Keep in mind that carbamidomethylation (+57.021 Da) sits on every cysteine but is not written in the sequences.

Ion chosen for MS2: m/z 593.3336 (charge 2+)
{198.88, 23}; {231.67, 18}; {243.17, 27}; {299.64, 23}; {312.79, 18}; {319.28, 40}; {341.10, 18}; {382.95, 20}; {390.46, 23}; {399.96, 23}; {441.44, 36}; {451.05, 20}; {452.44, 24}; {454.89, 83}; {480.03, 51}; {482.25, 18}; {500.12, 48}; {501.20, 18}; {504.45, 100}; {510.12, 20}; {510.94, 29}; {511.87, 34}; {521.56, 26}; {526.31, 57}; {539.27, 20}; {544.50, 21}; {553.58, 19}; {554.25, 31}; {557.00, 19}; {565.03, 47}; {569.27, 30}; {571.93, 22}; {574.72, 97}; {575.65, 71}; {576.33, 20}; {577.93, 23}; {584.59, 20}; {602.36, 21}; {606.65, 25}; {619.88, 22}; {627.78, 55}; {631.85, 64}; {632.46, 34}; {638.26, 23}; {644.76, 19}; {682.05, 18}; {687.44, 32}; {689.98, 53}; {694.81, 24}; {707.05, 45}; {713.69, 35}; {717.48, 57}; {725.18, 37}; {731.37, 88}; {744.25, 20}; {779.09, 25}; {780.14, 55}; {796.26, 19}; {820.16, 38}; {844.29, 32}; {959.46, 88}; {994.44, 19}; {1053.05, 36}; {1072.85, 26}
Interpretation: ILDLVQNASGR
Probability correct: 0.99
Explained intensity: 21% | Protein match: Cd2+/Zn2+-exporting ATPase (C8U37_1102, A0A2T5IJT8) | Location: 332-342 | Stretches of unproven order: S9-R11
Peak annotations: [(319.28, "y3"), (504.45, "y5"), (554.25, "b5"), (584.59, "p-H2O++"), (632.46, "y6"), (731.37, "y7"), (796.26, "b7"), (844.29, "y8"), (959.46, "y9"), (994.44, "b10-NH3")]

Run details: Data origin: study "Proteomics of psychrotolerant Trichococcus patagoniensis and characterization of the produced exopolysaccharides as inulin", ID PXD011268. Organism: Trichococcus patagoniensis. Proteolysis was carried out with trypsin. Fragment spectra were generated by CID and measured on LTQ Orbitrap. MS2 resolution: low (0.5 m/z tolerance).